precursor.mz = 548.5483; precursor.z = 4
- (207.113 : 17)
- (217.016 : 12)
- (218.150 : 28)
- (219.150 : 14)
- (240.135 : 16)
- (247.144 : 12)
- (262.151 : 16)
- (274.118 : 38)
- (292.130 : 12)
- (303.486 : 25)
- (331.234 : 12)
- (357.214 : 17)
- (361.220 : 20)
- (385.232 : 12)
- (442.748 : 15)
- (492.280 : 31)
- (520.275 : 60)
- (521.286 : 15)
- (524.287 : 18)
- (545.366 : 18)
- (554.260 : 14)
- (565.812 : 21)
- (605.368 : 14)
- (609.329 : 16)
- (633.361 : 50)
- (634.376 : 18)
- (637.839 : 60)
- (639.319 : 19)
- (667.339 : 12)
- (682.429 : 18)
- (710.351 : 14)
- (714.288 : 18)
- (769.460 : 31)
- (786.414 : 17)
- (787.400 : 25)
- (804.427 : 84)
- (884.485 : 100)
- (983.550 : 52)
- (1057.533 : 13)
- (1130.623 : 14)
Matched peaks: 218.150 is y2, 331.234 is y3, 545.366 is y5, 682.429 is y6, 769.460 is y7, 385.232 is y7²⁺, 884.485 is y8, 442.748 is y8²⁺, 983.550 is y9, 492.280 is y9²⁺, 1130.623 is y10, 565.812 is y10²⁺, 609.329 is y11²⁺, 637.839 is y12²⁺, 357.214 is b3, 520.275 is b4, 633.361 is b5, 804.427 is b7, 786.414 is b7-H2O, 787.400 is b7-NH3, 605.368 is a5, 219.150 is int(FV-CO), 247.144 is int(FV), 274.118 is int(GSF-H2O), 292.130 is int(GSF)
Hits: {"KVEYINGLGSFVDSHTLLAK": "99%"}
PTMs: none | Formula: C100H159N25O30 | Theoretical neutral mass: 2190.1685 Da | Bonds covered: 14 of 19 | From protein: Thioredoxin reductase 1, mitochondrial (Trxr1, P91938) | Protein's organism: Drosophila melanogaster | Measured neutral mass: 2190.164 Da

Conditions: Taxonomy: Drosophila melanogaster. The sample: material: cultured cells; medium: Schneider's Drosophila medium; time: 48 h. Protein digestion was performed with trypsin. The fragmentation method was HCD, and the measurements were made on Q Exactive HF.